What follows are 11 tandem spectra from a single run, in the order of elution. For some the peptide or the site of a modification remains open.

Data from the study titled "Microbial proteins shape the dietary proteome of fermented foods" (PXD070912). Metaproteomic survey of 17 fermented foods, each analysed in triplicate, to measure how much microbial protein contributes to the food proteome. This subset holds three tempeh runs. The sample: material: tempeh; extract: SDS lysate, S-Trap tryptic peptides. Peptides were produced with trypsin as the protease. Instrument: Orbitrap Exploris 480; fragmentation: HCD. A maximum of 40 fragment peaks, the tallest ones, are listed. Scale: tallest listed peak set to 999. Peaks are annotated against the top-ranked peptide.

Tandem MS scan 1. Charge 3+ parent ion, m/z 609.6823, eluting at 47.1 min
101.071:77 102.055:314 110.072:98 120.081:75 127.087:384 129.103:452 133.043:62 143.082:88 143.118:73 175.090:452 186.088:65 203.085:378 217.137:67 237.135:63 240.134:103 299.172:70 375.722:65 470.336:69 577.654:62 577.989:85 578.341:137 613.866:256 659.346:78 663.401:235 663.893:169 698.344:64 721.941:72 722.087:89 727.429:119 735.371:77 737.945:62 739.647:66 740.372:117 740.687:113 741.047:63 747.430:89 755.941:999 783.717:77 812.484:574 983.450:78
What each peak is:
101.071,imm(Q)
102.055,imm(E)
129.103,y1-H2O
175.090,a2
186.088,internal GQ
203.085,b2
299.172,internal IGQ
470.336,y4
613.866,y12²⁺
663.401,y13²⁺
727.429,y14²⁺
747.430,y15-NH3²⁺
755.941,y15²⁺
812.484,y16²⁺
Best candidate: AMIGQVAGGGRTEKPLLK selected as M+1 - good, 90%

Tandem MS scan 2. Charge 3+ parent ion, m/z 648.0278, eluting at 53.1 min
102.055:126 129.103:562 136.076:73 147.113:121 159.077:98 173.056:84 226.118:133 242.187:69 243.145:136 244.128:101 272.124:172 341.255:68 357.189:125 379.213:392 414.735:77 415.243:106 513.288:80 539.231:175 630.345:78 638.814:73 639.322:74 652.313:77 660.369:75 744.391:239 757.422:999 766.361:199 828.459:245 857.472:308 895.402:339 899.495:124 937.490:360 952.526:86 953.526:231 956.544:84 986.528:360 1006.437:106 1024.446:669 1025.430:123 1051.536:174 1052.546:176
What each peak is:
129.103,y1-H2O
147.113,y1
379.213,y7²⁺
414.735,y8²⁺
513.288,b11-H2O²⁺
660.369,y6
744.391,b8
757.422,y7
828.459,y8
857.472,b9
899.495,y9
956.544,b10
986.528,y10
Best candidate: AKVATGTDIVSAAPNASLQK - good, 90%

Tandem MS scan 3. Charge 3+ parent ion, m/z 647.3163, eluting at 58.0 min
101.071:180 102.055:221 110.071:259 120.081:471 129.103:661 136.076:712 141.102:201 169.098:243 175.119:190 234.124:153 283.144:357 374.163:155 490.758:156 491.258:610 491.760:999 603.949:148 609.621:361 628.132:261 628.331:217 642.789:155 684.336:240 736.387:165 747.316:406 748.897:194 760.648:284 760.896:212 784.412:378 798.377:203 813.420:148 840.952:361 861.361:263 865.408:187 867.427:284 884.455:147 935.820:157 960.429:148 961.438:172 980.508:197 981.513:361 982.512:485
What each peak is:
101.071,imm(Q)
110.071,imm(H)
136.076,imm(Y)
374.163,y6²⁺
609.621,y16³⁺
747.316,y6
861.361,y7
865.408,y15²⁺
867.427,b8
960.429,y8
961.438,y8 M+1
980.508,b9
Best candidate: IPAGTTYYLVNPHDHQN - good, 90%

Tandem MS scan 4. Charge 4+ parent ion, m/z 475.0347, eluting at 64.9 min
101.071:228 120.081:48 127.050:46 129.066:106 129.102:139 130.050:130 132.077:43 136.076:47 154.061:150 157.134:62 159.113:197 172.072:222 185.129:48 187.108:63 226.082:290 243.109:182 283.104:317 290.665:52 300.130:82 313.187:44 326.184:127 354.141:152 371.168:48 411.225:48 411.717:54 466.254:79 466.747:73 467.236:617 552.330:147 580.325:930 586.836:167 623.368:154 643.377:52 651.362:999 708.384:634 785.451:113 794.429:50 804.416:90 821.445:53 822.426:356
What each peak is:
101.071,imm(Q)
129.102,y1-H2O
159.113,a2
187.108,b2
586.836,y12²⁺
643.377,y13²⁺
785.451,y8
Best candidate: SVALQLISATKPLAN[Deamidated]GKGK - tentative, 45%

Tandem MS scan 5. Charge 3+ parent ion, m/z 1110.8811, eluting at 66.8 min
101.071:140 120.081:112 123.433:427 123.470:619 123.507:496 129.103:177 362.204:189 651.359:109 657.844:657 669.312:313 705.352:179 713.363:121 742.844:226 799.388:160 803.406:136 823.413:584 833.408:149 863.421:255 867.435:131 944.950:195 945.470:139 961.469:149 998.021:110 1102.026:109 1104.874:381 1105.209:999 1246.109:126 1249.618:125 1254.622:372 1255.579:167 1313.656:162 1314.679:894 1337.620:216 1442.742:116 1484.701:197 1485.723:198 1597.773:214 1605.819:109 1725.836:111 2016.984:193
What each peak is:
101.071,imm(Q)
120.081,imm(F)
129.103,y1-H2O
362.204,y3
651.359,b5
657.844,y12²⁺
669.312,b11²⁺
705.352,y7
713.363,y13-NH3²⁺
742.844,b12²⁺
799.388,b13²⁺
803.406,y14²⁺
823.413,b7
833.408,y8
863.421,b14²⁺
867.435,y15²⁺
944.950,b15²⁺
961.469,y9
1104.874,p-H2O³⁺
1105.209,p-NH3³⁺
1246.109,y21-NH3²⁺
1249.618,b20²⁺
1254.622,y21²⁺
1313.656,b21²⁺
1314.679,y12
1337.620,b11
1442.742,y13
1484.701,b12
1597.773,b13
1605.819,y14
1725.836,b14
2016.984,b16
Best candidate: RFYLAGN[Deamidated]QEQEFLQYQPQKQQGGTQSQK - good, 90%

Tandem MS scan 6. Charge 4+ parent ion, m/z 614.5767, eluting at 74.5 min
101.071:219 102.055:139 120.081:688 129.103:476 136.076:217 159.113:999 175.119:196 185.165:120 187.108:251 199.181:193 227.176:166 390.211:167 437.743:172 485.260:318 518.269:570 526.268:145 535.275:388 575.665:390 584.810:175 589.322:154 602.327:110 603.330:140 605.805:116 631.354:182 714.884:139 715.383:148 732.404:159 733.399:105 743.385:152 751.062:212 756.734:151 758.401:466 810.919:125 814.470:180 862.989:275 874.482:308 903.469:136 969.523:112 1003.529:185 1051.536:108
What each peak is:
101.071,imm(Q)
120.081,imm(F)
136.076,imm(Y)
159.113,a2
175.119,y1
187.108,b2
390.211,y3
518.269,y4
631.354,y5
715.383,y6-NH3
732.404,y6
756.734,y19³⁺
903.469,b16-H2O²⁺
Best candidate: SVSDADIRKYQLFAQTLQQSR selected as M+1 - good, 90%

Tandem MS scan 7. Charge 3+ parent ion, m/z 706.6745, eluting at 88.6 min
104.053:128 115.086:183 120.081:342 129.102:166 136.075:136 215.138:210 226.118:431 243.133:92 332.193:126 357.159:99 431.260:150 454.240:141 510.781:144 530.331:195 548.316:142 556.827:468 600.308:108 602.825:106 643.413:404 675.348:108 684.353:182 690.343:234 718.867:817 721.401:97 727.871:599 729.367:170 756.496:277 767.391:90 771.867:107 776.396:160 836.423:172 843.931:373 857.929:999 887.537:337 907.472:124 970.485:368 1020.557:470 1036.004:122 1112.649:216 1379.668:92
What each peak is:
104.053,imm(M)
120.081,imm(F)
129.102,y1-H2O
136.075,imm(Y)
215.138,a2
243.133,b2
690.343,y12²⁺
721.401,y6
771.867,y13²⁺
836.423,y7
1379.668,y12
Best candidate: ELAFNYPSEMVN[Deamidated]GVFDRK selected as M+1 - tentative, 60%

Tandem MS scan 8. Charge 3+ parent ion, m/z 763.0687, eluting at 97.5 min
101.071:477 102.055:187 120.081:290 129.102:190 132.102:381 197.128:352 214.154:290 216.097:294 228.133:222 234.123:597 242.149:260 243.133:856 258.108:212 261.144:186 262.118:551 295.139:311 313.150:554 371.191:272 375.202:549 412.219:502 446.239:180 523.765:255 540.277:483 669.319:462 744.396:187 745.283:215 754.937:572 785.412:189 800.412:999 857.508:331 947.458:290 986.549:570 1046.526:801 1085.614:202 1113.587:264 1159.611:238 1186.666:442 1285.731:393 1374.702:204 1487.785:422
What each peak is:
101.071,imm(Q)
102.055,imm(E)
120.081,imm(F)
132.102,y1
214.154,internal QI-CO
216.097,internal SQ
228.133,internal QV
234.123,a2
242.149,internal QI
243.133,y2-H2O
258.108,internal QE
261.144,y2
262.118,b2
295.139,internal PSQ-H2O
313.150,internal PSQ
371.191,y3-H2O
375.202,b3
412.219,internal PSQV
446.239,b4
523.765,b10²⁺
540.277,internal PSQVQ
669.319,internal PSQVQE
744.396,b14²⁺
800.412,y7
947.458,b9
1046.526,b10
1159.611,b11
1374.702,b13
1487.785,b14
Best candidate: NFLAGSKDNVISQIPSQVQEL - firm, 99%

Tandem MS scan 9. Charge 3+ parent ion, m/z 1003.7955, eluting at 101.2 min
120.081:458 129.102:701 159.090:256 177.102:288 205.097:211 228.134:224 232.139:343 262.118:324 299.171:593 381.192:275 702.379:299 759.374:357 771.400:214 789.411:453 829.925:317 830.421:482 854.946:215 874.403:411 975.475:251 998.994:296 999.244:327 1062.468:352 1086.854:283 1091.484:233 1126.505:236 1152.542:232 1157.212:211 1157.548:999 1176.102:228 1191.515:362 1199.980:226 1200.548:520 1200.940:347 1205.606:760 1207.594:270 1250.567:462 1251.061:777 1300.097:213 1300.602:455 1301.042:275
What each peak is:
120.081,imm(F)
177.102,a2
205.097,b2
232.139,y2
262.118,b3
759.374,y7
874.403,y8
1062.468,y10
1157.548,b11
1191.515,y11
Best candidate: GFGFVTFASENSM[Oxidation]KDAIEGMN[Deamidated]GQNLDGR - good, 85%

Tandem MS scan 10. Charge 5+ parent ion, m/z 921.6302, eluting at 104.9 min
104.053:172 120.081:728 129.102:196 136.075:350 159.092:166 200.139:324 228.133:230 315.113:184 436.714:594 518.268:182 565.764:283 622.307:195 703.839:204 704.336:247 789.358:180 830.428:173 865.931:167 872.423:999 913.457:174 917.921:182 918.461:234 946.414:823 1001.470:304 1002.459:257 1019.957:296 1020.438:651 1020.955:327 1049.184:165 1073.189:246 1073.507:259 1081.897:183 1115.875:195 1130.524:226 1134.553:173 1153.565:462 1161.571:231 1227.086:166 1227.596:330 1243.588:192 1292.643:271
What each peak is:
104.053,imm(M)
120.081,imm(F)
136.075,imm(Y)
315.113,internal PGC[Carbamidomethyl]
436.714,y7²⁺
518.268,y4
565.764,b10²⁺
622.307,b11²⁺
703.839,b12²⁺
704.336,b12²⁺ M+1
789.358,y13²⁺
872.423,y7
946.414,y16²⁺
1001.470,b9
1019.957,y17²⁺
1130.524,b10
1161.571,b21²⁺
1227.086,b22²⁺
1227.596,b22²⁺ M+1
Best candidate: RPSYTNGPQEIYIQQGN[Deamidated]GIFGMIFPGC[Carbamidomethyl]PSTYQEPQESQQR - fair, 75%; RPSYTNGPQEIYIQ[Deamidated]QGNGIFGMIFPGC[Carbamidomethyl]PSTYQEPQESQQR - speculative, 5%

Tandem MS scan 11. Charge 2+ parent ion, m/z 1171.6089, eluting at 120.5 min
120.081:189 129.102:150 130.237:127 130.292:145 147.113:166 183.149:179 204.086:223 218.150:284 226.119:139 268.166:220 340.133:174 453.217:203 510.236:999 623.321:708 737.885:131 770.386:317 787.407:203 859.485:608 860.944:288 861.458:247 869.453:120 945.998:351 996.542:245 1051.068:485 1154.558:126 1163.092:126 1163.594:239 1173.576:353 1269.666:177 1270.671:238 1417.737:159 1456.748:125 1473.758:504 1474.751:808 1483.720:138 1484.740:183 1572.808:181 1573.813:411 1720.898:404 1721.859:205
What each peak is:
120.081,imm(F)
129.102,y1-H2O
147.113,y1
218.150,y2
268.166,internal PIG
340.133,b3
453.217,b4
510.236,b5
623.321,b6
770.386,b7
859.485,y9
869.453,b8
996.542,y10
1163.092,p-NH3²⁺
1163.594,p-NH3²⁺ M+1
1269.666,y12
1270.671,y12 M+1
1456.748,y14-NH3
1473.758,y14
1474.751,y14 M+1
1483.720,b13
1572.808,y15
Best candidate: C[Pyro-carbamidomethyl]VPIGLFVGFC[Carbamidomethyl]IHPTGLSSVAK - fair, 70%